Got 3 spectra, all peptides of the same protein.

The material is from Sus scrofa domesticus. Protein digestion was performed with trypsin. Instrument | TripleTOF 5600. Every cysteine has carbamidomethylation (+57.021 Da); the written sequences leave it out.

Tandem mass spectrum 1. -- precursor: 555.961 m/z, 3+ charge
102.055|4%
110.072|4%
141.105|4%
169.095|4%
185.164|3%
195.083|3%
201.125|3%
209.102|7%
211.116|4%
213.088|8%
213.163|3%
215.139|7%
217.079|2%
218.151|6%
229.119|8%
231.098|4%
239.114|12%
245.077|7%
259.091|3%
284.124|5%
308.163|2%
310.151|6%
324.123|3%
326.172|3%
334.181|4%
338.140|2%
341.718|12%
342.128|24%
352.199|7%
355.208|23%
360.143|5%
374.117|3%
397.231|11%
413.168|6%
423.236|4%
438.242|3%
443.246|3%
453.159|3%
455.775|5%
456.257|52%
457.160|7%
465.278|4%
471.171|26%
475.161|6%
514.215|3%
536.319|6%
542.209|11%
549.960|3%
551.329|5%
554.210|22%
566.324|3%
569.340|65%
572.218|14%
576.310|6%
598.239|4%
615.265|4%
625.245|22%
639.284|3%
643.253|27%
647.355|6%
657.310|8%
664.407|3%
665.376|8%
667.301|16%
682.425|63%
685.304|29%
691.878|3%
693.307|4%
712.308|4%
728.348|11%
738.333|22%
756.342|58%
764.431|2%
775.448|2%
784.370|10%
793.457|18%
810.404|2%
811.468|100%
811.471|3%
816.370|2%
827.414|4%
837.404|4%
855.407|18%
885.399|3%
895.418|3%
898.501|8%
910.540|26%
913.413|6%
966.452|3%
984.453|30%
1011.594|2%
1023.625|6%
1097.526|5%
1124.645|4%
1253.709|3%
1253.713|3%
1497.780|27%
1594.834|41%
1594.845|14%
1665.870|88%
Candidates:
- APDEETLVELLTHAK (0.99)
Labelled peaks: {"102.055": "Imm-E", "110.072": "Imm-H", "141.105": "a2", "169.095": "b2", "201.125": "y2-NH3", "209.102": "HA internal", "213.088": "PD internal", "215.139": "TL internal", "218.151": "y2", "229.119": "VE internal", "231.098": "ET internal", "239.114": "TH internal", "245.077": "DE internal", "259.091": "EE internal", "284.124": "b3", "310.151": "THA internal", "341.718": "y6++", "342.128": "PDE internal", "352.199": "LTH internal", "355.208": "y3", "374.117": "DEE internal", "397.231": "y7-H2O++", "413.168": "b4", "423.236": "LTHA internal", "438.242": "y4-H2O", "455.775": "y8++", "456.257": "y4", "471.171": "PDEE internal", "514.215": "a5", "542.209": "b5", "549.960": "precursor-H2O+++", "551.329": "y5-H2O", "569.340": "y5", "572.218": "PDEET internal", "615.265": "a6", "625.245": "b6-H2O", "643.253": "b6", "664.407": "y6-H2O", "682.425": "y6", "685.304": "PDEETL internal", "691.878": "y12++", "728.348": "a7", "738.333": "b7-H2O", "756.342": "b7", "793.457": "y7-H2O", "811.468": "y7", "827.414": "a8", "837.404": "b8-H2O", "855.407": "b8", "910.540": "y8", "966.452": "b9-H2O", "984.453": "b9", "1023.625": "y9", "1097.526": "b10", "1253.709": "y11", "1497.780": "y13", "1594.834": "y14", "1665.870": "precursor"}

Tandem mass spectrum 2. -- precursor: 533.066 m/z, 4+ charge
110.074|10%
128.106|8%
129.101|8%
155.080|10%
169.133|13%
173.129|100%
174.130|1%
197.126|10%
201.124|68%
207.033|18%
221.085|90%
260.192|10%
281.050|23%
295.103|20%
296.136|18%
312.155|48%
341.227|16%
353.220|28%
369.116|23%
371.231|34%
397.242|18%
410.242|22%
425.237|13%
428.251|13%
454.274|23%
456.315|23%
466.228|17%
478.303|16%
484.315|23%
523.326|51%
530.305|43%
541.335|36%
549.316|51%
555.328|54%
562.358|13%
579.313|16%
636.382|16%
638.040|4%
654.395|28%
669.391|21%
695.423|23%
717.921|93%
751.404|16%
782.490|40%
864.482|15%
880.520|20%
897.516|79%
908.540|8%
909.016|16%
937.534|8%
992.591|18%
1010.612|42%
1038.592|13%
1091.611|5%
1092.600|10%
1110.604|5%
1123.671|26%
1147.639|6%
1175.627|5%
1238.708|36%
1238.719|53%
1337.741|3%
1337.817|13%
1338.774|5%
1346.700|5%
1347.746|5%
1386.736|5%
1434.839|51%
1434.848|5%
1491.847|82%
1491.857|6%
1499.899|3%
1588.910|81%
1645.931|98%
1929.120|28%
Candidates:
- TVLGIGPGPVDLIDKVTGHLK (0.99)
Labelled peaks: {"110.074": "Imm-H", "173.129": "a2", "201.124": "b2", "260.192": "y2", "296.136": "TGH internal", "312.155": "PVD internal", "353.220": "b4-H2O", "371.231": "b4", "425.237": "PVDL internal", "454.274": "y4", "456.315": "a5", "466.228": "PGPVD internal", "484.315": "b5", "523.326": "b6-H2O", "530.305": "y15+++", "541.335": "b6", "549.316": "y16+++", "555.328": "y5", "579.313": "PGPVDL internal", "636.382": "y6-H2O", "654.395": "y6", "669.391": "y12++", "717.921": "y13++", "782.490": "y7", "897.516": "y8", "992.591": "y9-H2O", "1010.612": "y9", "1123.671": "y10", "1238.708": "y11", "1347.746": "b14", "1434.839": "y13", "1491.857": "y14", "1588.910": "y15", "1645.931": "y16", "1929.120": "y19"}

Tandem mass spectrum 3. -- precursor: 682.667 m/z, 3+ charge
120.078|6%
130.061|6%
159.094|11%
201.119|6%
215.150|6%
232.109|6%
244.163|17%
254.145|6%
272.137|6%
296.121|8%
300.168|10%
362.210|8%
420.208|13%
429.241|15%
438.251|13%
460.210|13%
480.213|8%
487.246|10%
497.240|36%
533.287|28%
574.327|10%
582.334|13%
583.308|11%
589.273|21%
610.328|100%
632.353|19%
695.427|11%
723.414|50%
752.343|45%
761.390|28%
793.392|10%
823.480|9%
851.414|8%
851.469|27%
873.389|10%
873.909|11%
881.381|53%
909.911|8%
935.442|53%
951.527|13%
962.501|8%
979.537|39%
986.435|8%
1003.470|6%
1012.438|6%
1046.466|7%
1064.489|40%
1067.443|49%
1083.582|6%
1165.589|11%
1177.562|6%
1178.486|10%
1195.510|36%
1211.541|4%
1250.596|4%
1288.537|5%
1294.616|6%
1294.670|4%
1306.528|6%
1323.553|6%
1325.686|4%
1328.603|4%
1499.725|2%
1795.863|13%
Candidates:
- RNPELLQQWEYCGQPK (0.99)
Labelled peaks: {"159.094": "Imm-W", "244.163": "y2", "362.210": "b6++", "429.241": "y4", "480.213": "b4-NH3", "497.240": "b4", "582.334": "a5", "583.308": "b9++", "589.273": "y5", "610.328": "b5", "723.414": "b6", "752.343": "y6", "823.480": "a7", "851.469": "b7", "881.381": "y7", "951.527": "a8", "962.501": "b8-NH3", "979.537": "b8", "1067.443": "y8", "1165.589": "b9", "1178.486": "y9-NH3", "1195.510": "y9", "1294.670": "b10", "1306.528": "y10-NH3", "1323.553": "y10"}

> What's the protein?
Peptidyl-tRNA hydrolase 2, mitochondrial (PTRH2, A0A8D1ACD3).

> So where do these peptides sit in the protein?
RNPELLQQWEYCGQPK (100-115), APDEETLVELLTHAK (120-134), TVLGIGPGPVDLIDKVTGHLK (157-177).

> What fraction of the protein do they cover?
They cover 29% of the protein, 52 of its 179 residues.